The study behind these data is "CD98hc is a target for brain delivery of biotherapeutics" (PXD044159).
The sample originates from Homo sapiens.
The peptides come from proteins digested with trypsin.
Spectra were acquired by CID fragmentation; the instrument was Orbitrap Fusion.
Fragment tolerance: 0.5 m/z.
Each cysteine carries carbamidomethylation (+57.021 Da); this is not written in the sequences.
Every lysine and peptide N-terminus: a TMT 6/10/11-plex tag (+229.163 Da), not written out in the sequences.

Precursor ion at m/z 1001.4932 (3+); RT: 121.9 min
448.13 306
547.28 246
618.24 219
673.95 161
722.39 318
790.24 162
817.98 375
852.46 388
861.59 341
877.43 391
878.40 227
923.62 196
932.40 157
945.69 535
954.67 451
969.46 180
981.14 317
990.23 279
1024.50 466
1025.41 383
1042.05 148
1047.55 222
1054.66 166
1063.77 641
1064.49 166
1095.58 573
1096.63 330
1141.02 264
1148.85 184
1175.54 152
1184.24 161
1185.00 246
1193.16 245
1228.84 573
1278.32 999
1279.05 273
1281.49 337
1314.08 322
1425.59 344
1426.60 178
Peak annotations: y4 = 448.13; y5 +V = 547.28; y6 +A = 618.24; y8 +TA = 790.24; y9 +S = 877.43; y10 +F = 1024.50; y11 +A = 1095.58; y12 +W = 1281.49; y14 +GS = 1425.59; y22++ = 1141.02; b4 = 722.39; b6 +PL = 932.40; b7 +D = 1047.55; b8 +Q = 1175.54; b10++ +GN = 673.95; b13++ +CAG = 817.98; b14++ +S = 861.59; b15++ +W = 954.67; b16++ +A = 990.23; b17++ +F = 1063.77; b20++ +STA = 1193.16; b21++ +A = 1228.84; b22++ +V = 1278.32; b23++ +A = 1314.08; y19-H2O++ = 969.46; b16-H2O++ = 981.14; b17-H2O++ = 1054.66; b20-H2O++ = 1184.24; y9 isotope = 878.40; y10 isotope = 1025.41; y11 isotope = 1096.63; y14 isotope = 1426.60
Likeliest peptide: LIHEPLDQGNCAGSWAFSTAAVASDR
Probability: 99%
Calculated monoisotopic mass: 3001.4555 Da; Matched intensity: 83%; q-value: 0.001; Protein match: Tubulointerstitial nephritis antigen-like (TINAGL1, Q9GZM7); Protein positions: 216-241; Specificity: one end was not made by the enzyme; Order not fixed by the main ion series: L1-E4, P5-L6, G9-N10, C11-A12, T19-A20, S24-R26